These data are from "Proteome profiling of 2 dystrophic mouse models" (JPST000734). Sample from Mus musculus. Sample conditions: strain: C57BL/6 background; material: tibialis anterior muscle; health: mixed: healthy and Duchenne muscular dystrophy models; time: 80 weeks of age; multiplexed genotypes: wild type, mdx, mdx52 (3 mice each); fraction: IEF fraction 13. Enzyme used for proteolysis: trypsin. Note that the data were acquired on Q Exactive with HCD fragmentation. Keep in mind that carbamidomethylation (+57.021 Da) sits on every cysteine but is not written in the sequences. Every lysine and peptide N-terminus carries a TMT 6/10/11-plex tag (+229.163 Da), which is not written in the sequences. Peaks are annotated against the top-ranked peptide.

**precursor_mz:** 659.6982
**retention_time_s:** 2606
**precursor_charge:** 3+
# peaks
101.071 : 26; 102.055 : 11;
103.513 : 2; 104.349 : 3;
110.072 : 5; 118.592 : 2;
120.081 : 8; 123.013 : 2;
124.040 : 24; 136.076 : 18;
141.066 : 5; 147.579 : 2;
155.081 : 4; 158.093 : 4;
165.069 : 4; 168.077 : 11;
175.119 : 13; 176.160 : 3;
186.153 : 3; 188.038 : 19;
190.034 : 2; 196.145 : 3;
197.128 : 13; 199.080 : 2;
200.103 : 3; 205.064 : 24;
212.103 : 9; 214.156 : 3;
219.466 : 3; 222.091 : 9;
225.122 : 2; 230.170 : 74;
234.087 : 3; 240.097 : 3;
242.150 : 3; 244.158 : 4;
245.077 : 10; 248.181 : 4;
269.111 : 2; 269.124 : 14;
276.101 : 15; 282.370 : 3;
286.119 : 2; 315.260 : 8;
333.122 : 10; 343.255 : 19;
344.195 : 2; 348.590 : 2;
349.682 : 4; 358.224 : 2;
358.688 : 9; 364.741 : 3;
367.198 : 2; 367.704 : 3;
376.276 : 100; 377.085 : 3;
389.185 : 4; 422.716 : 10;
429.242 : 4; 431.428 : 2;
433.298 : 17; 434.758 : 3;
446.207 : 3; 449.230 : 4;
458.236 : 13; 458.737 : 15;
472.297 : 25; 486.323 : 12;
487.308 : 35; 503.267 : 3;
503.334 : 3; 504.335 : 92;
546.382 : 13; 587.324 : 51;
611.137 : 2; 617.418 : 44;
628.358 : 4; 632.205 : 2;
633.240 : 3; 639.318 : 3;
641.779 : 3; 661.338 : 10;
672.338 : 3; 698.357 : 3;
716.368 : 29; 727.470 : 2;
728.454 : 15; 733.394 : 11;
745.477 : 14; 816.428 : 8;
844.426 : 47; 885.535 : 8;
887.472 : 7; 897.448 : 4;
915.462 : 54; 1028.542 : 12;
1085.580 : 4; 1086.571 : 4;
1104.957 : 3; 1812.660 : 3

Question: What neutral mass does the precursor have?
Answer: 1976.073 Da, where the mass equals 3 times (m/z − 1.00728).

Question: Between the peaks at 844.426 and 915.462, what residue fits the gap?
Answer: The two peaks differ by 71.036; this matches alanine (A), residue mass 71.037.

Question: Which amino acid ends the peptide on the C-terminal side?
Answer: That is lysine (K).

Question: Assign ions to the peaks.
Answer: 376.276 is y_1, 504.335 is y_2, 617.418 is y_3, 745.477 is y_4, 343.255 is b_1, 472.297 is b_2, 587.324 is b_3, 716.368 is b_4, 844.426 is b_5, 915.462 is b_6, 1028.542 is b_7, 486.323 is y_2-H2O, 487.308 is y_2-NH3, 244.158 is y_2-NH3++, 727.470 is y_4-H2O, 728.454 is y_4-NH3, 885.535 is y_6-CH4SO, 698.357 is b_4-H2O, 897.448 is b_6-H2O, 315.260 is a_1, 816.428 is a_5, 887.472 is a_6, 200.103 is int QA, 205.064 is int GM[Oxidation], 214.156 is int QL-CO, 242.150 is int QL, 245.077 is int ED, 276.101 is int M[Oxidation]Q, 333.122 is int GM[Oxidation]Q, 389.185 is int M[Oxidation]QL, 446.207 is int LGM[Oxidation]Q, 101.071 is Q immonium, 102.055 is E immonium, 230.170 is whole tag

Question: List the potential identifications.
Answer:
  IEDEQALGM[Oxidation]QLQK (99%)

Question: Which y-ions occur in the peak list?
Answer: y1, y2, y3 and y4.

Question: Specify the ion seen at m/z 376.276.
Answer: You are looking at y_1 at m/z 376.276, which corresponds to the last residue (K), charge 1+.

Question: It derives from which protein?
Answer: Myosin-4 (Myh4, Q5SX39), residues 1098 to 1110 (shared; other genes: 1).

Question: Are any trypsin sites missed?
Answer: No.